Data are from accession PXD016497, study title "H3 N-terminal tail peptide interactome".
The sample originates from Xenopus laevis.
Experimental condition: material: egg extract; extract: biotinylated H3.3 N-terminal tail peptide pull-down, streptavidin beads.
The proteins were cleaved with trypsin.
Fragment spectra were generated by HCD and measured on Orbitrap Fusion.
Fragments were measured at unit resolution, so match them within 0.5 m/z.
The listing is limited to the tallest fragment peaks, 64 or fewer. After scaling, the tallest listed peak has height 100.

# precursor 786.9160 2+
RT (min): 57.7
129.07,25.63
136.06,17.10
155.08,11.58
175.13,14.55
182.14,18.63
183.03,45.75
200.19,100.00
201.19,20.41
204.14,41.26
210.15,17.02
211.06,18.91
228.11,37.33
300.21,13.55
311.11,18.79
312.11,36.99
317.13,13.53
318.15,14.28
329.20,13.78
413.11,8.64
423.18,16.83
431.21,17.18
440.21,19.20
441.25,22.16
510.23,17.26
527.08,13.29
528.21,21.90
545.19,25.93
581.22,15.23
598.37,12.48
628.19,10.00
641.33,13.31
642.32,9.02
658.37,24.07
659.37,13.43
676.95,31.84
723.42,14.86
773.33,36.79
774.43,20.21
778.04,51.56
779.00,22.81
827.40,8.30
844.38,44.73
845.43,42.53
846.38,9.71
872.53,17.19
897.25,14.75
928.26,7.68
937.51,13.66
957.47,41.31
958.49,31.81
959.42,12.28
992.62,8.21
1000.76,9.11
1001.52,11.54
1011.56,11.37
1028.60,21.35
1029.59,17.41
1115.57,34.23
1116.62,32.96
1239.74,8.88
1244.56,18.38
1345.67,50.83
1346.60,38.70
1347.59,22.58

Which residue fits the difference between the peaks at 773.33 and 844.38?
The gap equals 71.05 and corresponds to alanine (A), which has a residue mass of 71.04.

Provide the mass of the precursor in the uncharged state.
It is 1571.817 Da, since (m/z − 1.00728) × 2 gives that value.

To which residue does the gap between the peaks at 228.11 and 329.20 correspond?
Observed difference: 101.09. Matching residue: threonine (T). Residue mass: 101.05.

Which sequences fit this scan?
* QVTESALADLNNIGK 0.99

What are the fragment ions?
200.19 = a2, 778.04 = parent-H2O^2+, 1345.67 = y13, 844.38 = y8, 957.47 = y9, 204.14 = y2, 1346.60 = y13 isotope, 228.11 = b2, 312.11 = b3-NH3, 773.33 = y7, 1115.57 = y11, 958.49 = y9 isotope, 545.19 = b5 or y5, 129.07 = y1-H2O, 658.37 = y6, 441.25 = b4-NH3, 528.21 = b5-NH3 or y5-NH3, 1028.60 = y10, 774.43 = y7 isotope, 440.21 = b4-H2O, 211.06 = b2-NH3, 311.11 = b3-H2O, 1244.56 = y12, 1029.59 = y10 isotope, 431.21 = y4, 210.15 = b2-H2O, 329.20 = b3, 300.21 = y3-NH3, 317.13 = y3, 659.37 = y6 isotope, 641.33 = y6-NH3, 1011.56 = y10-NH3 or b10-NH3, 827.40 = y8-NH3